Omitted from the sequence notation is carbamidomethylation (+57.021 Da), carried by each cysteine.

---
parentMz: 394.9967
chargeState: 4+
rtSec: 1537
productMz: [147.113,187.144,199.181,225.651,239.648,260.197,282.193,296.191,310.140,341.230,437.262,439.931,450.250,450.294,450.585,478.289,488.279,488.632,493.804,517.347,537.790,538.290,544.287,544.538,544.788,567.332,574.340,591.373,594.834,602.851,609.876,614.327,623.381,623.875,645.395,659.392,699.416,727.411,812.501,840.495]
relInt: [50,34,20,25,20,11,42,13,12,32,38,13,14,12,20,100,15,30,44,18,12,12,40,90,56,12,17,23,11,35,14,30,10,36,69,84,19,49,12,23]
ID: LARHILTGREVAIK
P(correct): 0.99
Chemical formula: C70H125N23O18
Matched intensity: 44%
Bonds covered: 9 of 13
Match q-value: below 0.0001
Observed mass: 1575.958 Da
Annotation: 147.113 (y(1)) | 260.197 (y(2)) | 437.262 (y(8)²⁺) | 493.804 (y(9)²⁺) | 488.632 (y(13)³⁺) | 341.230 (b(3)) | 478.289 (b(4)) | 239.648 (b(4)²⁺) | 591.373 (b(5)) | 296.191 (b(5)²⁺) | 574.340 (b(10)²⁺) | 623.875 (b(11)²⁺) | 659.392 (b(12)²⁺) | 439.931 (b(12)³⁺) | 609.876 (y(11)-H2O²⁺) | 450.294 (a(4))

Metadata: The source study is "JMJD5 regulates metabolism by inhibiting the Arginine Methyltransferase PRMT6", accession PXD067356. Species listed for the study: Homo sapiens and Mus musculus. Sample details: genotype: JMJD5 wild type. Proteins were subjected to digestion with trypsin. The fragmentation method was HCD, and the measurements were made on Orbitrap Fusion Lumos.